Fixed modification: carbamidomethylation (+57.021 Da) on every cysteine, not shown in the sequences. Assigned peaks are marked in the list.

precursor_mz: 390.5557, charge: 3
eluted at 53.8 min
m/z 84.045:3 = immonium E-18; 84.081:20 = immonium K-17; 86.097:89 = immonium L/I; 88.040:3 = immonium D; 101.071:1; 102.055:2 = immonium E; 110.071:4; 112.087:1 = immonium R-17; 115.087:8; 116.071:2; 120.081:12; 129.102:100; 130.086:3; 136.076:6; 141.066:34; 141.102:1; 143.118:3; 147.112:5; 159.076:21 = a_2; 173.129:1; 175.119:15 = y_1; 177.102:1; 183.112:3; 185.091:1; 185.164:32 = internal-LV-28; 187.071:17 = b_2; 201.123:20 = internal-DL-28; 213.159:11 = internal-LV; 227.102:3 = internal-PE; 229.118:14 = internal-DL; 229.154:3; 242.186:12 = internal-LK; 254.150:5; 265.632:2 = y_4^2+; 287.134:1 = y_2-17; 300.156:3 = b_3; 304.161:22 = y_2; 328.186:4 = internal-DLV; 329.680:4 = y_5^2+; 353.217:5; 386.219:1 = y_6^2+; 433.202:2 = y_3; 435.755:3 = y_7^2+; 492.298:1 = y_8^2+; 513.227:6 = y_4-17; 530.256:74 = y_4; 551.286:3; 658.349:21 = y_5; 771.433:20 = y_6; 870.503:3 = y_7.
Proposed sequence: ADLVLKPEER, 99%
Mods: none | Chemical formula: C51H88N14O17 | Calculated monoisotopic mass: 1168.6452 Da | Error: +0.1 ppm | Matched intensity: 68% | Bonds covered: 8 of 9 | Taxon: Danio rerio | Measured neutral mass: 1168.645 Da | Stretches of unproven order: A1-D2

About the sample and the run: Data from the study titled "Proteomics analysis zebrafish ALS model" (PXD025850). The sample under study is from Danio rerio. Recorded for this sample: material: whole larvae; time: 6 days post fertilization. Protease: trypsin. Acquisition instrument: Q Exactive.